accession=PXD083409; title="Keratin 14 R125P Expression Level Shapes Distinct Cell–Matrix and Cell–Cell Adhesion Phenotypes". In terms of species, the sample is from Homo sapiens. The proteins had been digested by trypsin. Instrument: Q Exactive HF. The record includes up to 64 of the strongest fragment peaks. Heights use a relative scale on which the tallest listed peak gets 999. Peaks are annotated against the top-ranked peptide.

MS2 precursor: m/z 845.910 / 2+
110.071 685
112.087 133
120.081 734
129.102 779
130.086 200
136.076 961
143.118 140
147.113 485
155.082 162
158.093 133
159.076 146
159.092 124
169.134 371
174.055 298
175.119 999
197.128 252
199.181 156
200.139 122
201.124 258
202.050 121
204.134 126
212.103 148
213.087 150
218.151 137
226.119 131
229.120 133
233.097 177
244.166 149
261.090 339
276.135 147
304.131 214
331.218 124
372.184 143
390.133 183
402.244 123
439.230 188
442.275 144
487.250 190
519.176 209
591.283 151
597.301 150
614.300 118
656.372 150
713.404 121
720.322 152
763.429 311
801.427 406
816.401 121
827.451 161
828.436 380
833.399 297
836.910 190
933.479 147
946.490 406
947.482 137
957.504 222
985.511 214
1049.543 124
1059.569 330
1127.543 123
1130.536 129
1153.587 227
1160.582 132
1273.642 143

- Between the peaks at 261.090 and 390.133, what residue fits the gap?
  A residue mass of 129.043, that of glutamate (E), matches the observed gap of 129.043.

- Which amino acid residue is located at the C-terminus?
  K, that is, lysine.

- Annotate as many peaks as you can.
  m/z 147.113: y1+ +K
m/z 720.322: y6+
m/z 833.399: y7+ +L
m/z 946.490: y8+ +L
m/z 1059.569: y9+ +L
m/z 261.090: b2+ +ME
m/z 390.133: b3+ +E
m/z 519.176: b4+ +E
m/z 129.102: y1-H2O+
m/z 130.086: y1-NH3+
m/z 233.097: a2+
m/z 836.910: prec-H2O++

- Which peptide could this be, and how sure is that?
  MEEEILLLEDQNSK (prob. 90%)

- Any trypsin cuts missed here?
  It has none.

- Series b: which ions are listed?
  b2, b3 and b4.

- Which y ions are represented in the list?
  y1, y6, y7, y8 and y9.

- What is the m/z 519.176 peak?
  Identity of m/z 519.176: b4+ - the first 4 residues (MEEE), charge 1+.